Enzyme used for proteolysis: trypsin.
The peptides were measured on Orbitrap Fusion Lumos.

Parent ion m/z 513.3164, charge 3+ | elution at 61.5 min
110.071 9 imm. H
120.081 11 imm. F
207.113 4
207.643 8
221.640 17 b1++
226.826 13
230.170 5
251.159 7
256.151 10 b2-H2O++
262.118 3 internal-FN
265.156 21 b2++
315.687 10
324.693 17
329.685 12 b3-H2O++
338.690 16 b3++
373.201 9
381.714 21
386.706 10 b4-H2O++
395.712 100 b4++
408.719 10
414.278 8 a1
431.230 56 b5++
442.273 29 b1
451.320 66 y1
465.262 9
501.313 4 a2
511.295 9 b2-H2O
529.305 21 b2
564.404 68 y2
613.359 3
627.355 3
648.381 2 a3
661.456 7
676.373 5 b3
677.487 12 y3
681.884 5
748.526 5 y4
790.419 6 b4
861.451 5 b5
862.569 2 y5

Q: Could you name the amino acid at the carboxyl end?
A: Lysine (K)

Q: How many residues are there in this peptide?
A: A total of 8 residues.

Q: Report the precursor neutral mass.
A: The expression (m/z − 1.00728) × 3 evaluates to 1536.927 Da.

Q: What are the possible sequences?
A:
1) (tmtpro)-HSFNALLK(tmtpro) - 0.99

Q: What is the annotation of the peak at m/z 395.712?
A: That's b4++ at m/z 395.712, in other words the first 4 residues (HSFN), charge 2+.

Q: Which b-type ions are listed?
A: b1, b2, b3, b4 and b5.